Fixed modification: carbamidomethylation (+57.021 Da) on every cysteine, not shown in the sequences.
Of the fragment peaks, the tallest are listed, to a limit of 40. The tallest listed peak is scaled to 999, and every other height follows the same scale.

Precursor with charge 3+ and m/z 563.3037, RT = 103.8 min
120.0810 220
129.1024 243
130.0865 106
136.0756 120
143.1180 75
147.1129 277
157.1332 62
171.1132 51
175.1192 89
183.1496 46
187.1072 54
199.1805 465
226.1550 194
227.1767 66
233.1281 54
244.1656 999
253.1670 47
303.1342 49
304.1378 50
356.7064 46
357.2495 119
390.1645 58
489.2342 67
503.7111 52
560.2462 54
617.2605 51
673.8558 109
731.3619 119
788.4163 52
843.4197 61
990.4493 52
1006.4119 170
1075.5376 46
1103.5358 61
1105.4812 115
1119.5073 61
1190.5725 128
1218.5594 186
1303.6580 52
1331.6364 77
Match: LLDERDTPYEVLPK (almost certain)
Mods: none | Elemental formula: C76H122N18O25 | Precursor mass error: +3.8 ppm | Intensity explained: 65% | Backbone bonds with an ion: 7 of 13 | Organism: Caenorhabditis elegans | Order taken from the database: E4-T7, P8-Y9, E10-V11
Fragment ions: 147.11 y1+; 244.17 y2+; 357.25 y3+; 673.86 y11++; 731.36 y12++; 227.18 b2+; 843.42 b7+; 1103.54 b9+; 1331.64 b11+; 129.10 y1-H2O+; 130.09 y1-NH3+; 226.16 y2-H2O+; 199.18 a2+; 1075.54 a9+; 1303.66 a11+; 390.16 internal-PYE; 489.23 internal-PYEV; 136.08 Y immonium

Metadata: The study's record names Caenorhabditis elegans and Homo sapiens. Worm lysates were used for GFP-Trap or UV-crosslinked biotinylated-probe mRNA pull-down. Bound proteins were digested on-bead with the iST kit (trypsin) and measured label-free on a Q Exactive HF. Cleaved with trypsin. Instrument = Q Exactive HF; fragmentation = HCD.